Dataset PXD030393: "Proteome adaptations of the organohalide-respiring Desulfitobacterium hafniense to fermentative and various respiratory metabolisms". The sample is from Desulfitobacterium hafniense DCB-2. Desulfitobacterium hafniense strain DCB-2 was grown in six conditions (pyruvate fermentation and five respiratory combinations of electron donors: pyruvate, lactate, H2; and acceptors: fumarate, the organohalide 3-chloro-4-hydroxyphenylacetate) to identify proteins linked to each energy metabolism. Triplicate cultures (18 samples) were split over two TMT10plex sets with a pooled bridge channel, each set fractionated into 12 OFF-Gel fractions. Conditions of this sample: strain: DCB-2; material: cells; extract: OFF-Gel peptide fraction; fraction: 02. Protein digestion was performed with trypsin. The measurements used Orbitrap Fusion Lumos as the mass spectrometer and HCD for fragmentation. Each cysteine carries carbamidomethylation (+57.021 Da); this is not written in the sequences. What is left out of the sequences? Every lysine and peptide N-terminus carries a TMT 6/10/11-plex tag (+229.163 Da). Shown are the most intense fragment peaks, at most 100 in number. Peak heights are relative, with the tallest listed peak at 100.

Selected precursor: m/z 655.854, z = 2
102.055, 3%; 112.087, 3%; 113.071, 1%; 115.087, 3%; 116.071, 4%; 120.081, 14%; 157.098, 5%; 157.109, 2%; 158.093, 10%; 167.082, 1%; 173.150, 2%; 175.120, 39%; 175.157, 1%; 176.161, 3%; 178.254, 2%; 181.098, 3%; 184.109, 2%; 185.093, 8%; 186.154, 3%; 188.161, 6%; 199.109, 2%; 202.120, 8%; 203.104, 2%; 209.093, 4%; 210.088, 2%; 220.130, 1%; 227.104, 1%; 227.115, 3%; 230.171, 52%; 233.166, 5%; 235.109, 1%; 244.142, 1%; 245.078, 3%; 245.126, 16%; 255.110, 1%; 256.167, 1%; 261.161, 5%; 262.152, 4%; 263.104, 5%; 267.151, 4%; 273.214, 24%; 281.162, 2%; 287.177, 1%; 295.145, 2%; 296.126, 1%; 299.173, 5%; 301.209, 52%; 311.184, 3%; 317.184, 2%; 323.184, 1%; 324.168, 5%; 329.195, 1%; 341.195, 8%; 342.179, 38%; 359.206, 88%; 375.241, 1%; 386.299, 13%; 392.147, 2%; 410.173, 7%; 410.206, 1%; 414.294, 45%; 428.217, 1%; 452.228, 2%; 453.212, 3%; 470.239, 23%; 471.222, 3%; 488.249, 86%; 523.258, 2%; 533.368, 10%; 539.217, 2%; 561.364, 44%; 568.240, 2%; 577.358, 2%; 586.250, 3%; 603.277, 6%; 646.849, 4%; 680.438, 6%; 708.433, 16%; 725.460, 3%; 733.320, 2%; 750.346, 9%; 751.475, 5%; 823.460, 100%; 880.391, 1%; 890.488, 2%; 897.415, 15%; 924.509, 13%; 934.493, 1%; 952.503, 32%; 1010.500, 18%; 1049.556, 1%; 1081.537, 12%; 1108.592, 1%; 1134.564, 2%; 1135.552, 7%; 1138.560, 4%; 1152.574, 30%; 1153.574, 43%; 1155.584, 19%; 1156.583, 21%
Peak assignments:
E immonium: 102.055
R-NH3 immonium: 112.087
F immonium: 120.081
internal-PS-CO: 157.098
y_1-H2O: 157.109
y_1-NH3: 158.093
internal-PS-H2O: 167.082
y_1: 175.120
internal-PS: 185.093
internal-EP-CO: 199.109
internal-EP-H2O: 209.093
internal-EP: 227.104
whole tag: 230.171
internal-LF-CO: 233.166
internal-FD-CO: 235.109
y_2-H2O: 244.142
internal-DE: 245.078
y_2-NH3: 245.126
internal-LF: 261.161
y_2: 262.152
internal-FD: 263.104
internal-FF-CO: 267.151
a_1: 273.214
internal-FF: 295.145
b_1: 301.209
y_3-H2O: 341.195
y_3-NH3: 342.179
y_3: 359.206
a_2: 386.299
internal-FDE: 392.147
internal-FFD: 410.173
b_2: 414.294
y_4-H2O: 470.239
y_4-NH3: 471.222
y_4: 488.249
internal-LFFD: 523.258
a_3: 533.368
internal-FFDE: 539.217
b_3: 561.364
y_5-NH3: 586.250
y_5: 603.277
precursor-H2O^2+: 646.849
a_4: 680.438
b_4: 708.433
y_6-NH3: 733.320
y_6: 750.346
b_5: 823.460
y_7-NH3: 880.391
y_7: 897.415
a_6: 924.509
b_6-H2O: 934.493
b_6: 952.503
y_8: 1010.500
b_7: 1049.556
Peptide call: ALFFDEPSR (very high)
Share of listed intensity explained: 79%; Cleavages seen: 8 of 8; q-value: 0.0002; Protein match: IMP dehydrogenase (Dhaf_3214, B8G1I1); Residues: 2-10; Observed mass: 1309.693 Da